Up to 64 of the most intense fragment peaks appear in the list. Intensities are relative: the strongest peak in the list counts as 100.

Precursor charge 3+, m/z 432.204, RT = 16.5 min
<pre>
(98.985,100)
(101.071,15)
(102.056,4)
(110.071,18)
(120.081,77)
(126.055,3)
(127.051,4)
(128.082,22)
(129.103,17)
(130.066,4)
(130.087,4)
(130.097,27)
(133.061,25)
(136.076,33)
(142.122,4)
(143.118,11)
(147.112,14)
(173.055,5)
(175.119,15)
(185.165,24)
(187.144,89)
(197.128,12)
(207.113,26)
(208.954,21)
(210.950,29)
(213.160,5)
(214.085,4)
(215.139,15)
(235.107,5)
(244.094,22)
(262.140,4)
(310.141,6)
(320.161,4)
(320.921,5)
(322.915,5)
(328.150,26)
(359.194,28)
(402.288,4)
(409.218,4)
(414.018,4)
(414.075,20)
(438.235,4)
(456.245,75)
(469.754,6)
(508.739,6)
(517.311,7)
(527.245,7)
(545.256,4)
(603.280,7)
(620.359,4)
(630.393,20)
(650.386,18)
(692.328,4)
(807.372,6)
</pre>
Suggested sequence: TLGDTGFM(ox)PPDK (99%)
Modifications: oxidation on M8
Bond coverage: 8 of 11
Protein match: Serine/threonine-protein phosphatase PGAM5, mitochondrial (PGAM5, Q96HS1)
Peak assignments:
- 120.08: immonium F
- 129.10: y_1-H2O
- 130.09: y_1-NH3
- 147.11: y_1
- 187.14: a_2
- 197.13: b_2-H2O
- 215.14: b_2
- 262.14: y_2
- 310.14: internal-PPD
- 359.19: y_3
- 438.24: y_4-H2O
- 456.25: y_4
- 527.25: b_6-H2O
- 545.26: b_6
- 603.28: y_5
- 692.33: b_7
- 807.37: y_7

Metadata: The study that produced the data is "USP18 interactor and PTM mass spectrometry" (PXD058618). Species of origin: Homo sapiens. The sample: strain: HEK293T; material: cells (immunoprecipitate gel band); extract: anti-FLAG immunoprecipitation. Protease for the digest: trypsin. These are HCD spectra acquired on Q Exactive HF.